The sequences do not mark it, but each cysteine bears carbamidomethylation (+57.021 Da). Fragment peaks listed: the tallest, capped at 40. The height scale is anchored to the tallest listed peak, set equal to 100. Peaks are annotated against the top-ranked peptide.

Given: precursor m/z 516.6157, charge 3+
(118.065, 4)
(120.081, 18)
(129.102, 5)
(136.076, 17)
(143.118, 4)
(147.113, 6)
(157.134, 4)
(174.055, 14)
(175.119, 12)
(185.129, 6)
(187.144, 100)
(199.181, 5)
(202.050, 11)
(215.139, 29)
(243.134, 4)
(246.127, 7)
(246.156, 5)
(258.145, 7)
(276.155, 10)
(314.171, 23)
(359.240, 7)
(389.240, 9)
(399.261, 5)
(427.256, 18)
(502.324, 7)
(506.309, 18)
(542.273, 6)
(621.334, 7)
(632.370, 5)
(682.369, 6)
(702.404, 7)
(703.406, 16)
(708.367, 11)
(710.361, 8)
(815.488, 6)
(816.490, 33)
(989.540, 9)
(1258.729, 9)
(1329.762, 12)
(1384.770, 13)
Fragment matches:
120.081 immonium F
506.309 y4
1329.762 y12
175.119 y1
708.367 y6
1258.729 y11
989.540 y9
710.361 b6-NH3
621.334 y5
359.240 y3
542.273 b4-NH3
246.156 y2
Proposed peptides:
1) W[Dioxidation]ALRPALSDFLAR [0.90]
Mods: dioxidation on W1 | Matched intensity: 24% | Bonds covered: 9 of 12 | Precursor neutral mass: 1546.825 Da | Order not fixed by the main ion series: L3-R4, P5-L7

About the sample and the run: Species listed for the study: Spodoptera frugiperda and Trichoplusia ni. The sample: strain: Sf21; material: cells; extract: tryptic peptides, high pH reversed-phase prefractionated; method: MaxQuant Andromeda peak list, HCD FTMS. Proteins were digested with trypsin. Peaks come from MaxQuant's processed lists, in which most multiply charged fragments are given as 1+.